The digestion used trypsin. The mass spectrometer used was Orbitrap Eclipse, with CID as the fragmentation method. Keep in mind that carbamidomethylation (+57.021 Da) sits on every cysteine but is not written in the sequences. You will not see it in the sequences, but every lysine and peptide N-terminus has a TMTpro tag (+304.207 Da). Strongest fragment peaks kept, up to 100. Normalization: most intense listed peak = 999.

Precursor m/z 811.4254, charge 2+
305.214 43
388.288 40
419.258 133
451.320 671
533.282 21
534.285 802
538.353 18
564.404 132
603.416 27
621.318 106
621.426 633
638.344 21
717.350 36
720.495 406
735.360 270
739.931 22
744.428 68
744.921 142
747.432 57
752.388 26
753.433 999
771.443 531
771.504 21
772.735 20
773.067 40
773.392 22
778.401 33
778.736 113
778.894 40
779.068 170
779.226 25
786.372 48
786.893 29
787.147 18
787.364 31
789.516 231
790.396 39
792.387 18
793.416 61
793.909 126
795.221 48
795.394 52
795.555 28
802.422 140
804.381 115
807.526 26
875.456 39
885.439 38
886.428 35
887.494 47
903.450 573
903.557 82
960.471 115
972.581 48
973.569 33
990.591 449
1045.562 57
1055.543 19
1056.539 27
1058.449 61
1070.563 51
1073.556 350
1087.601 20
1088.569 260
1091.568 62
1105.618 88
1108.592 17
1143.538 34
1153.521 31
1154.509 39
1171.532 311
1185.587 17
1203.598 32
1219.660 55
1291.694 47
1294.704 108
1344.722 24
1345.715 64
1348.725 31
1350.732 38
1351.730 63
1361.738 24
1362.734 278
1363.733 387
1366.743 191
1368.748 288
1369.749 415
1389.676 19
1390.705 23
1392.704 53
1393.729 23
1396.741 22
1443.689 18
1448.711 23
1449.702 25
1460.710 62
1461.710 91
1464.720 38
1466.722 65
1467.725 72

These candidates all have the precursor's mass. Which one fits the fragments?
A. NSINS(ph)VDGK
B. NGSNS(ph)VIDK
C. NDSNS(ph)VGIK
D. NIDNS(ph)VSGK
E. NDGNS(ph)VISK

C = NDSNS(ph)VGIK. How many b and y ions does each candidate match? 4 for A, 4 for B, 13 for C, 4 for D and 7 for E.

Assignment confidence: 0.99
Annotated peaks: 451.320: y1+; 564.404: y2+; 621.426: y3+; 720.495: y4+; 887.494: y5+; 1088.569: y7+; 1203.598: y8+; 419.258: b1+; 534.285: b2+; 621.318: b3+; 735.360: b4+; 1058.449: b7+; 1171.532: b8+; 603.416: y3-H2O+; 789.516: y5-H3PO4+; 903.557: y6-H3PO4+; 990.591: y7-H3PO4+; 1070.563: y7-H2O+; 1105.618: y8-H3PO4+; 1185.587: y8-H2O+; 717.350: b4-H2O+; 804.381: b5-H3PO4+; 903.450: b6-H3PO4+; 960.471: b7-H3PO4+; 1073.556: b8-H3PO4+; 1153.521: b8-H2O+; 1154.509: b8-NH3+; 1143.538: a8+; 802.422: prec-H2O++; 305.214: intact tag